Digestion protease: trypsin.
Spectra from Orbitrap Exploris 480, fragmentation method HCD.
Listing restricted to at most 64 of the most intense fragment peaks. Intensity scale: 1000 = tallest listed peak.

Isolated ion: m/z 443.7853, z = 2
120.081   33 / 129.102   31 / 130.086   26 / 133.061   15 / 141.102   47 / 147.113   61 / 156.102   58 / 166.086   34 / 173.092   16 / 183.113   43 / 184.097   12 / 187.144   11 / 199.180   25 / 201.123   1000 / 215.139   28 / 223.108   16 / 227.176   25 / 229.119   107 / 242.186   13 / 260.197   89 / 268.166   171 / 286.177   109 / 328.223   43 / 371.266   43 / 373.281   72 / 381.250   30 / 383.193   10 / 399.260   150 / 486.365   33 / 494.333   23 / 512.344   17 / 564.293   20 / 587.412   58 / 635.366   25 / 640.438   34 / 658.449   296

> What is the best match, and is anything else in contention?
DIATILIK, almost certain, 99%

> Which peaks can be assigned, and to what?
129.102 = y_1-H2O+, 130.086 = y_1-NH3+, 147.113 = y_1+, 173.092 = internal AT, 187.144 = internal TI-CO, 199.180 = internal IL-CO, 201.123 = a_2+, 215.139 = internal TI, 227.176 = internal IL, 229.119 = b_2+, 242.186 = y_2-H2O+, 260.197 = y_2+, 268.166 = internal IAT-H2O, 286.177 = internal IAT, 328.223 = internal TIL, 373.281 = y_3+, 383.193 = b_4-H2O+, 399.260 = internal IATI, 486.365 = y_4+, 587.412 = y_5+, 640.438 = y_6-H2O+, 658.449 = y_6+

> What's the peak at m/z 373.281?
m/z 373.281 corresponds to y_3+, i.e. the last 3 residues (LIK), charge 1+.

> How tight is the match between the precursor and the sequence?
Referenced to the computed m/z of 443.7840, the error is +2.8 ppm.